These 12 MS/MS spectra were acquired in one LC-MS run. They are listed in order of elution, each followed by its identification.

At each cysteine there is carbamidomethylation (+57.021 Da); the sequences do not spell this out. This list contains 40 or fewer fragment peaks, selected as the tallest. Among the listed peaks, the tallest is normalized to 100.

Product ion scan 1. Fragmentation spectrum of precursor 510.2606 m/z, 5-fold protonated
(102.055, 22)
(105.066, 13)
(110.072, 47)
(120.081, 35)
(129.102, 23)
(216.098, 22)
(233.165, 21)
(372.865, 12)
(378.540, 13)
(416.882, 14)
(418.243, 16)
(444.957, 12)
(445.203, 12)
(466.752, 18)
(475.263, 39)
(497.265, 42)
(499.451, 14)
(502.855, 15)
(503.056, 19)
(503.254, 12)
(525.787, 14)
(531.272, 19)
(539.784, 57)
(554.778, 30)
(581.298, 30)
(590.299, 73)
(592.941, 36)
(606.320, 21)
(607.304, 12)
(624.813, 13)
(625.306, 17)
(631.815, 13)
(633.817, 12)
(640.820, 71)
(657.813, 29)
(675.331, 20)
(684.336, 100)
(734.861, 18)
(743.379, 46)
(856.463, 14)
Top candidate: SQKHLQLNETSTAN(deam)HIHSRKDT picked at isotope +1 (0.90)
Fragment ions:
mz,ion
102.055,y1-H2O+
110.072,imm. H
216.098,b2+
418.243,b7++
466.752,b8-NH3++
475.263,b8++
497.265,y8++
531.272,b9-NH3++
539.784,b9++
554.778,y9++
581.298,b10-H2O++
606.320,y5+
625.306,b11-NH3++
631.815,y11-H2O++
640.820,y11++
734.861,y13++
743.379,y6+
856.463,y7+

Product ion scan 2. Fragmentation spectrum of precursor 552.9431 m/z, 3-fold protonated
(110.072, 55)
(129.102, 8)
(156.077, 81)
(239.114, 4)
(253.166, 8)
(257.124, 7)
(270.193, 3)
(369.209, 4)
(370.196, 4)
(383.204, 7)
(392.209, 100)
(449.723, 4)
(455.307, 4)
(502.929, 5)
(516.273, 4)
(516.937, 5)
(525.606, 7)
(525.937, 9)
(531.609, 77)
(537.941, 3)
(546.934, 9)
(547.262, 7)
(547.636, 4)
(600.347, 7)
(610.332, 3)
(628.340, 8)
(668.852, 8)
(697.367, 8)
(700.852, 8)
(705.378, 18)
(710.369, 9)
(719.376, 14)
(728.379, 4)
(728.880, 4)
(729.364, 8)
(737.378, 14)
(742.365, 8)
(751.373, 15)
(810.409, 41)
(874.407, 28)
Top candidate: IRVNM(ox)EDLREQTH (0.90)
Fragment ions:
mz,ion
110.072,imm. H
156.077,y1+
239.114,y2-H2O+
253.166,b2-NH3+
257.124,y2+
270.193,b2+
383.204,y6-H2O++
392.209,y6++
449.723,y7++
531.609,precursor-CH4SO+++
546.934,precursor-H2O+++
547.262,precursor-NH3+++
700.852,b11++
751.373,b12++
810.409,b7-CH4SO+
874.407,b7+

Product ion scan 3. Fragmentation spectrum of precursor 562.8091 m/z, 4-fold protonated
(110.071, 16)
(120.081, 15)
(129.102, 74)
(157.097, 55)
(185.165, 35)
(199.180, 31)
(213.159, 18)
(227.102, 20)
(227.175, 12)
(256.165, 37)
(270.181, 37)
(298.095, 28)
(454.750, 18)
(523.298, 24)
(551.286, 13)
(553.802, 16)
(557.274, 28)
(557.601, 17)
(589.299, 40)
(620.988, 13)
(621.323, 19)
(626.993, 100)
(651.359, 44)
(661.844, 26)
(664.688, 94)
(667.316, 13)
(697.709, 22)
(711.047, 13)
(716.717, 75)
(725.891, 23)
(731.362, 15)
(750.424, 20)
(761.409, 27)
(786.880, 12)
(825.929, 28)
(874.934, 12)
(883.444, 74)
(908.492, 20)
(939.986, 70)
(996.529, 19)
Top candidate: VGVILDEAKGKNDGTVQGRKY picked at isotope +1 (0.99)
Fragment ions:
mz,ion
129.102,a2+
157.097,b2+
185.165,VI-CO internal
199.180,IL-CO internal
213.159,VI internal
227.175,IL internal
256.165,b3+
270.181,GVI internal
454.750,y8++
523.298,y4+
589.299,y16+++
626.993,y17+++
651.359,y5+
661.844,y12++
664.688,y18+++
697.709,y19+++
716.717,y20+++
725.891,y13++
750.424,y6+
761.409,y14++
825.929,y15++
874.934,y16-NH3++
883.444,y16++
908.492,y8+
939.986,y17++
996.529,y18++

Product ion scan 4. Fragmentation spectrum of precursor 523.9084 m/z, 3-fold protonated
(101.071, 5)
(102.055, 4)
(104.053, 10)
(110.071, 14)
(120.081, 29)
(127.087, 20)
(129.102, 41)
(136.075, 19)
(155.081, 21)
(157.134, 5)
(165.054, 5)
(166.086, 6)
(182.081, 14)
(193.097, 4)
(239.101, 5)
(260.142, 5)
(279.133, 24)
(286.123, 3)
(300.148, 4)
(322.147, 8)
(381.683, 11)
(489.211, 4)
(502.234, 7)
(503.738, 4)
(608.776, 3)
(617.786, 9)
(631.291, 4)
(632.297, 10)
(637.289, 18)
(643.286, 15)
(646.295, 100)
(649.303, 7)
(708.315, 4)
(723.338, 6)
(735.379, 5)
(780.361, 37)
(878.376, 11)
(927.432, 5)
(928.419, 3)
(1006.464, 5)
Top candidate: GPMKGGN(deam)FGGRSSGPY (0.95)
Fragment ions:
mz,ion
104.053,imm. M
120.081,imm. F
127.087,a2+
136.075,imm. Y
155.081,b2+
182.081,y1+
260.142,MK internal
279.133,y2+
286.123,b3+
322.147,b7++
381.683,y8-H2O++
608.776,b13-H2O++
617.786,b13++
637.289,b14-H2O++
643.286,b7+
646.295,b14++
708.315,y14++
723.338,y7+
780.361,y8+
927.432,y9+

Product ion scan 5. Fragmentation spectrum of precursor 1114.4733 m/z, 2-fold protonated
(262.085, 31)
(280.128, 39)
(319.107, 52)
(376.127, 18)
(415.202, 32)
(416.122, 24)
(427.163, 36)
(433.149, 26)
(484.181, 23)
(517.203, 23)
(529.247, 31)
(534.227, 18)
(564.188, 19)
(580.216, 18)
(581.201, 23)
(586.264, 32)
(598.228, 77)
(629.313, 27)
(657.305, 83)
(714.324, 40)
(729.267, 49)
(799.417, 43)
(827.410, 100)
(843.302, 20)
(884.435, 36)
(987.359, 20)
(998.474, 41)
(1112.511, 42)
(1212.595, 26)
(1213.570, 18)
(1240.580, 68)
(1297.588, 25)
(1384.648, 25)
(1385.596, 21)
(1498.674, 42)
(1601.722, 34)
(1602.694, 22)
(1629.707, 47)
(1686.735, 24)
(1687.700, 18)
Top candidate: GNSRGGGAGLGNNQGSNMGGGM(ox)NF picked at isotope +1 (0.99)
Fragment ions:
mz,ion
262.085,M(ox)N internal
280.128,y2+
319.107,GM(ox)N internal
376.127,GGM(ox)N internal
415.202,b4+
427.163,y3+
484.181,y4+
529.247,b6+
534.227,y6-CH4SO+
581.201,y6-NH3+
586.264,b7+
598.228,y6+
629.313,a8+
657.305,b8+
714.324,b9+
729.267,y7+
799.417,a10+
827.410,b10+
843.302,y8+
884.435,b11+
987.359,y10+
998.474,b12+
1112.511,b13+
1240.580,b14+
1297.588,b15+
1384.648,b16+
1498.674,b17+
1601.722,a18+
1629.707,b18+
1686.735,b19+

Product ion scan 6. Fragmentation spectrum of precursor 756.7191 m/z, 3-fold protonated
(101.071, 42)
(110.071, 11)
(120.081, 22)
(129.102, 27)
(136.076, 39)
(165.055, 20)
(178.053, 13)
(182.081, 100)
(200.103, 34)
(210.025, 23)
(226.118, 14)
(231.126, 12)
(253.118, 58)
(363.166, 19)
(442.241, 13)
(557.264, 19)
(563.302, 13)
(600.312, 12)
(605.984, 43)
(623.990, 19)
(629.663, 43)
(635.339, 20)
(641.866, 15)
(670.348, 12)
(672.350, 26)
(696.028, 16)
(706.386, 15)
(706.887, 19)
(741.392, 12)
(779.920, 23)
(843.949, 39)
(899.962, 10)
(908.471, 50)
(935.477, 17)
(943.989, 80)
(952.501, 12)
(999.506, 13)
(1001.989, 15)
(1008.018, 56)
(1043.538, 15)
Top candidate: AGNKADLASKRAVEFQEAQAY picked at isotope +1 (0.99)
Fragment ions:
mz,ion
101.071,a2+
120.081,imm. F
136.076,imm. Y
182.081,y1+
200.103,AQ internal
253.118,y2+
363.166,y3-H2O+
442.241,b5+
557.264,b6+
641.866,b13++
670.348,b7+
706.386,b14++
706.887,b14++ isotope
741.392,b8+
779.920,b15++
843.949,b16++
899.962,b17-NH3++
908.471,b17++
935.477,b18-NH3++
943.989,b18++
999.506,b19-NH3++
1008.018,b19++
1043.538,b20++

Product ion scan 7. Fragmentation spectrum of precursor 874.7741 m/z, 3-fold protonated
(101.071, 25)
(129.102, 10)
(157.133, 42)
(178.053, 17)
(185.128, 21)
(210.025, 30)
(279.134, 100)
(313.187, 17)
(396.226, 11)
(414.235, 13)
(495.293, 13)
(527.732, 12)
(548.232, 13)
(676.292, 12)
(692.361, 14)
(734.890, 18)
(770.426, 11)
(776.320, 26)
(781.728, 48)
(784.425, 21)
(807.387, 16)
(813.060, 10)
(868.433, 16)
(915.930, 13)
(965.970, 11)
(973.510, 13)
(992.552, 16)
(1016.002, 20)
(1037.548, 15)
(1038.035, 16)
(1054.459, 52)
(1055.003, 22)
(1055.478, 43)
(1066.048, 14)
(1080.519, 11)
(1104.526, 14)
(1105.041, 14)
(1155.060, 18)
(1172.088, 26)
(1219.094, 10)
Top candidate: ALQTVEKERGLGGEVPGSHQGPDPY picked at isotope +1 (0.90)
Fragment ions:
mz,ion
101.071,imm. Q
157.133,a2+
185.128,b2+
279.134,y2+
313.187,b3+
396.226,b4-H2O+
414.235,b4+
495.293,b5-H2O+
527.732,y10++
548.232,y5+
676.292,y6+
734.890,b14++
784.425,b15++
813.060,y23+++
868.433,precursor-H2O+++
973.510,b19++
1054.459,y10+
1055.003,y20++
1066.048,b21++
1155.060,y22++
1172.088,b23++
1219.094,y23++

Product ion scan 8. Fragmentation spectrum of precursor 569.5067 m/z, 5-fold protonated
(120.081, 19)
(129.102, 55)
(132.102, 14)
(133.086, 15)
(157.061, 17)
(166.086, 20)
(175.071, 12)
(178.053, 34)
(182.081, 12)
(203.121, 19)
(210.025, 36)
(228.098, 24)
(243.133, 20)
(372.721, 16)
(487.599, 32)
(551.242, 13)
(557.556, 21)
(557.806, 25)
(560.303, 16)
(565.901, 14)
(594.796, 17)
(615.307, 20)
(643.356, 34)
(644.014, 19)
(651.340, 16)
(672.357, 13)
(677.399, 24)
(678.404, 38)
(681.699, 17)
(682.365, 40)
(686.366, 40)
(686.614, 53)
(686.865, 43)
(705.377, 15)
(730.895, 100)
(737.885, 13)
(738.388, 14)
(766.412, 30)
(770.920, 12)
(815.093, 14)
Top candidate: VGNKTDLADKRQITIEEGEQRAKEL picked at isotope +2 (0.90)
Fragment ions:
mz,ion
129.102,a2+
132.102,y1+
243.133,y2-H2O+
372.721,y6++
594.796,y10++
615.307,b6+
643.356,y16+++
651.340,y11++
681.699,y17+++
705.377,y18+++
770.920,b14++
815.093,y21+++

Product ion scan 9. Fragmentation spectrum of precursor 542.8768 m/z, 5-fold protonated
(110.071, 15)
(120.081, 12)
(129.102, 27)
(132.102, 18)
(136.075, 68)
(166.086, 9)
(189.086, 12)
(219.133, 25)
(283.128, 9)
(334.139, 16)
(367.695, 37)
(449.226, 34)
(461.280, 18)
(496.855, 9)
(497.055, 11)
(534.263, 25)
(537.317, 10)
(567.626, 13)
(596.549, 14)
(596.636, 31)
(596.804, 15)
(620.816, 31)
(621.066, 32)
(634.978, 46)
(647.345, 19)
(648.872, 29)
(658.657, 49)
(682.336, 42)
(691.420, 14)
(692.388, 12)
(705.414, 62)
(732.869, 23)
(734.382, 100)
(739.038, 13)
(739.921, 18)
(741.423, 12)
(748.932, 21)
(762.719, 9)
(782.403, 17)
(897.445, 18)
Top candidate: AGTPPAGLAADSHVKICQRAEGAERF picked at isotope +1 (0.90)
Fragment ions:
mz,ion
110.071,imm. H
120.081,imm. F
166.086,y1+
496.855,y23^5
497.055,y23^5 isotope
534.263,b7-H2O+
567.626,y14+++
596.636,y15+++
634.978,y16+++
647.345,b8-H2O+
658.657,y17+++
682.336,y18+++
732.869,y12++
739.038,y20+++
762.719,y21+++
782.403,y13++

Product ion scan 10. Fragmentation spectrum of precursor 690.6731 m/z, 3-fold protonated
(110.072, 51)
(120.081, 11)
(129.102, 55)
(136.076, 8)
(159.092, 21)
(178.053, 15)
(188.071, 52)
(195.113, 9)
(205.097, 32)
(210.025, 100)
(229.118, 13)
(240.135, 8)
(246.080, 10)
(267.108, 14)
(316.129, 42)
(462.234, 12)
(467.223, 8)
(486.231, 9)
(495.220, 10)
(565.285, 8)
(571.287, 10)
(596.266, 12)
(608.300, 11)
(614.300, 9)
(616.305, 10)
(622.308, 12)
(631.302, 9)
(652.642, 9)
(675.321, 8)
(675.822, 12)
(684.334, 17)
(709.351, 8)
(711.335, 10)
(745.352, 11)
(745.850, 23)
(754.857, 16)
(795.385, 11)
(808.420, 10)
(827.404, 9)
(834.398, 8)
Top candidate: LDEHTLVTTSHDASVKEW picked at isotope +2 (0.99)
Fragment ions:
mz,ion
110.072,imm. H
159.092,imm. W
205.097,y1+
229.118,b2+
316.129,y2-H2O+
462.234,y3+
467.223,a4+
486.231,y8++
495.220,b4+
596.266,b5+
631.302,y5-NH3+
675.321,b12++
675.822,b12++ isotope
684.334,precursor-NH3+++
709.351,b6+
745.352,b14-H2O++
745.850,b14-H2O++ isotope
808.420,b7+
834.398,y7+

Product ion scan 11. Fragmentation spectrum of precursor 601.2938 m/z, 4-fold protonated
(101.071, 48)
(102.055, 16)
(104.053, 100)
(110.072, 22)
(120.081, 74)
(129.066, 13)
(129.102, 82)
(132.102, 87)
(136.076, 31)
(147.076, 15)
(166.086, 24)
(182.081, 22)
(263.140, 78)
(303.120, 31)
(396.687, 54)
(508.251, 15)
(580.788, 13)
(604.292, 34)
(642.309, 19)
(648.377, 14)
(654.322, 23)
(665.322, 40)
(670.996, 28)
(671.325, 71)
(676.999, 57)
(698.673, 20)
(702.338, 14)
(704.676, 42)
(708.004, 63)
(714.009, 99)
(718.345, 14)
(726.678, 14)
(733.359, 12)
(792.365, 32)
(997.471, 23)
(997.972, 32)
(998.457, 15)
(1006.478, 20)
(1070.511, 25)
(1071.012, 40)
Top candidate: SSSKRMN(deam)TGEKTTMRDLSQML (0.85)
Fragment ions:
mz,ion
101.071,imm. Q
102.055,imm. E
104.053,imm. M
132.102,y1+
147.076,a2+
263.140,y2+
396.687,b7++
604.292,b11++
642.309,b17+++
671.325,b18+++
714.009,b19+++
718.345,y12-NH3++
792.365,b7+
997.471,b18-H2O++
997.972,b18-NH3++
998.457,y17-NH3++
1006.478,b18++
1070.511,b19++
1071.012,b19++ isotope

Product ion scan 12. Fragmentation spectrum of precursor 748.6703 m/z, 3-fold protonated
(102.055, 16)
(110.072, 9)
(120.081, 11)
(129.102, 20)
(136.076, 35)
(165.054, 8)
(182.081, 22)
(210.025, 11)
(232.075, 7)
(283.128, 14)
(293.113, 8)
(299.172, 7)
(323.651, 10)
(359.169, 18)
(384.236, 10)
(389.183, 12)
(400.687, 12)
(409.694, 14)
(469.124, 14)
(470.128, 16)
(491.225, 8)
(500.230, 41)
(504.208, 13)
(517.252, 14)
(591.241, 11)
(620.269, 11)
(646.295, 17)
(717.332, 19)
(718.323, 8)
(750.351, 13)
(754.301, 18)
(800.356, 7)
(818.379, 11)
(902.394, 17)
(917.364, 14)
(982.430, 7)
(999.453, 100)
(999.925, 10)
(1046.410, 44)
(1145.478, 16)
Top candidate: SPYQDYYEVVPPNAHEATY picked at isotope +1 (0.99)
Fragment ions:
mz,ion
102.055,imm. E
110.072,imm. H
136.076,imm. Y
182.081,y1+
283.128,y2+
293.113,YE internal
389.183,PYQ internal
491.225,y9-H2O++
500.230,y9++
504.208,PYQD internal
517.252,PPNAH internal
591.241,b5+
620.269,y5+
646.295,PPNAHE internal
754.301,b6+
902.394,y8+
917.364,b7+
982.430,y9-NH3+
999.453,y9+
1046.410,b8+
1145.478,b9+

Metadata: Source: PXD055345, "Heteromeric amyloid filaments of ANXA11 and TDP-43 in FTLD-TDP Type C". This one is from Homo sapiens. The sample: material: prefrontal cortex, sarkosyl-insoluble filament extract; clinical group: FTLD-TDP type C; extract: sarkosyl-insoluble, chymotrypsin digest; fraction: 3. Cleaved with chymotrypsin. Spectra were acquired by HCD fragmentation; the instrument was Q Exactive Plus.